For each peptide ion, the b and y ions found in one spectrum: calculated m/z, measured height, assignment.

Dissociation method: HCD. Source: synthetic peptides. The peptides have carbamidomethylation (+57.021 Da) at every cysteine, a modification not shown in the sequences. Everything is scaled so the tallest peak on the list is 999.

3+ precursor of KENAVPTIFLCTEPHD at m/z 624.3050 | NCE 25
134.045	50	y1
271.104	90	y2
299.627	20	y5^2
320.177	20	b6^2
368.156	509	y3
370.701	60	b7^2
379.642	230	y6^2
427.243	120	b8^2
436.184	310	y7^2
443.225	70	b4
497.199	120	y4
500.777	240	b9^2
509.719	320	y8^2
542.293	450	b5
557.319	150	b10^2
566.261	30	y9^2
598.247	410	y5
637.334	30	b11^2
665.311	180	y11^2
740.394	320	b7
758.277	999	y6
853.478	779	b8
871.361	529	y7
1000.546	430	b9
1018.430	330	y8
1113.630	90	b10
1131.514	30	y9

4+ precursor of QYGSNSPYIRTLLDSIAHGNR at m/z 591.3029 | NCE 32
175.119	175	y1
242.125	526	y4^2
277.643	350	y5^2
289.162	18	y2
292.129	88	b2
334.185	140	y6^2
346.183	508	y3
377.701	350	y7^2
435.215	123	y8^2
451.585	53	y12^3
483.242	911	y4
489.279	35	y13^3
491.757	123	y9^2
543.634	53	y14^3
548.299	35	y10^2
554.279	999	y5
575.985	876	y15^3
598.823	53	y11^2
604.995	719	y16^3
643.010	210	y17^3
667.363	158	y6
672.020	88	y18^3
676.873	88	y12^2
691.027	368	y19^3
692.017	70	b19^3
730.031	35	b20^3
733.415	140	y13^2
754.395	228	y7
814.947	140	y14^2
863.473	736	y15^2
869.422	175	y8
906.989	210	y16^2
964.011	35	y17^2
982.506	88	y9
1037.521	35	b19^2

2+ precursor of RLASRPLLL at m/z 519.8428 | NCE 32
132.102	333	y1
245.186	523	y2
270.192	79	b2
292.685	619	b5^2
341.230	127	b3
397.753	460	b7^2
428.262	174	b4
454.295	682	b8^2
584.363	285	b5
611.424	48	y5
698.456	143	y6
769.493	904	y7
882.577	999	y8

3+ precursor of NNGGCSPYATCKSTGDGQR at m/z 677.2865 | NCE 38
175.119	160	y1
229.093	360	b2
286.115	70	b3
303.178	20	y2
343.136	60	b4
360.199	999	y3
424.715	50	y8^2
475.226	80	y4
504.730	110	y9^2
532.247	250	y5
555.254	130	y10^2
590.772	200	y11^2
633.295	290	y6
672.304	190	y12^2
720.327	819	y7
720.830	679	y13^2
764.346	240	y14^2
844.362	30	y15^2
848.422	330	y8
872.872	40	y16^2
901.383	70	y17^2
1008.453	360	y9
1109.500	420	y10
1180.537	340	y11
1343.601	110	y12
1440.654	190	y13

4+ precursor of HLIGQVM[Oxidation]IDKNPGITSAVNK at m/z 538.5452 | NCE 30
131.081	10	y2^2
147.113	100	y1
251.150	270	b2
259.650	20	y5^2
261.156	290	y2
275.161	50	b5^2
310.174	140	y6^2
324.695	100	b6^2
360.224	160	y3
364.234	130	b3
398.213	170	b7^2
421.256	60	b4
431.261	220	y4
443.753	110	y9^2
454.755	20	b8^2
473.919	20	b13^3
518.293	500	y5
545.296	20	b15^3
549.314	529	b5
564.822	20	y11^2
576.316	80	b10^2
619.341	999	y6
622.336	120	y12^2
633.337	519	b11^2
634.344	120	y18^3
648.383	360	b6
678.878	190	y13^2
710.374	559	b13^2
732.425	180	y7
752.395	200	y14^2
766.916	110	b14^2
789.446	90	y8
795.418	110	b7
886.499	160	y9
908.502	80	b8
1000.542	50	y10
1023.529	80	b9

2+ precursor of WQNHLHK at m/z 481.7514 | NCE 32
147.113	728	y1
284.172	830	y2
315.145	322	b2
388.712	51	y6^2
397.256	271	y3
408.699	102	b6^2
429.188	85	b3
534.315	203	y4
566.247	220	b4
648.358	999	y5
679.331	322	b5
776.416	508	y6
816.390	203	b6

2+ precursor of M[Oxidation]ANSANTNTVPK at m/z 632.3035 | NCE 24
147.113	20	y1
219.080	390	b2
244.166	999	y2
333.123	150	b3
343.234	100	y3
420.155	110	b4
444.282	30	y4
491.192	60	b5
523.267	40	y10^2
558.325	50	y5
605.235	30	b6
659.372	80	y6
706.282	20	b7
773.415	230	y7
844.452	190	y8
921.373	40	b9
931.484	290	y9
1020.441	230	b10
1045.527	380	y10
1116.564	50	y11

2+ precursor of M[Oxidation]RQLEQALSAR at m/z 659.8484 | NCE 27
175.119	999	y1
645.368	999	y6
674.329	666	b5
774.410	333	y7
1015.553	666	y9

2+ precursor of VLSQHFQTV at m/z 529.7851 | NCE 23
118.086	70	y1
213.160	430	b2
219.134	360	y2
300.192	30	b3
347.193	30	y3
420.722	90	b7^2
423.709	30	y7^2
471.246	250	b8^2
480.251	60	y8^2
494.261	40	y4
565.309	40	b5
631.320	60	y5
712.378	80	b6
759.378	30	y6
840.436	420	b7
846.410	999	y7
941.484	140	b8
959.495	160	y8